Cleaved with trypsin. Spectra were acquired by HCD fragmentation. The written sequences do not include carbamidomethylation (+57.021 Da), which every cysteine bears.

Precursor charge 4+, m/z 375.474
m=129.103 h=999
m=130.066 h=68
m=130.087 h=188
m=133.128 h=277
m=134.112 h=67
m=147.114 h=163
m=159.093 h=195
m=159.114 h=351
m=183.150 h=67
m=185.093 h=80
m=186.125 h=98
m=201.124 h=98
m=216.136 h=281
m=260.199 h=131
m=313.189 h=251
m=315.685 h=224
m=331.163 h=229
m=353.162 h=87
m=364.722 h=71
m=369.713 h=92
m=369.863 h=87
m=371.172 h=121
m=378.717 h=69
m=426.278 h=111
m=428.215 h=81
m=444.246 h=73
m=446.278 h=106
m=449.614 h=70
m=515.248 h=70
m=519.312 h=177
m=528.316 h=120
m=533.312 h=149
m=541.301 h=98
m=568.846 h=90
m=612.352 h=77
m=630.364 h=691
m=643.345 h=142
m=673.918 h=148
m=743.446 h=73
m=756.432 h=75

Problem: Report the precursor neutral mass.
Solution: The expression (m/z − 1.00728) × 4 evaluates to 1497.867 Da.

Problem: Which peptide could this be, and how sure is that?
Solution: ISKDPSKIPSWLK
Match probability: 0.99
Alternative assignments: none in contention

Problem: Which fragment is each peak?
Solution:
- 147.11: y1 +K
- 260.20: y2 +L
- 446.28: y3 +W
- 533.31: y4 +S
- 630.36: y5 +P
- 315.69: y5++
- 743.45: y6 +I
- 528.32: y9++ +PSK
- 201.12: b2 +IS
- 444.25: b4 +KD
- 541.30: b5 +P
- 756.43: b7 +SK
- 378.72: b7++
- 129.10: y1-H2O
- 130.09: y1-NH3
- 612.35: y5-H2O
- 519.31: y9-H2O++
- 369.71: b7-H2O++
- 185.09: int(PS)
- 216.14: int(SK)
- 313.19: int(PSK)
- 331.16: int(SKD)
- 353.16: int(PSW-H2O)
- 371.17: int(PSW)
- 428.22: int(SKDP)
- 159.09: immonium W

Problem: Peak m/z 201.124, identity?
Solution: The identity of the m/z 201.124 peak is b2: the first 2 residues (IS), charge 1+.

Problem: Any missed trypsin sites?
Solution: The peptide has 2, after K3 and K7.

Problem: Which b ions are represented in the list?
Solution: b2, b4, b5 and b7.

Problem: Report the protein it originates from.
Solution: DNA ligase 3 (LIG3, P49916), residues 750 to 762.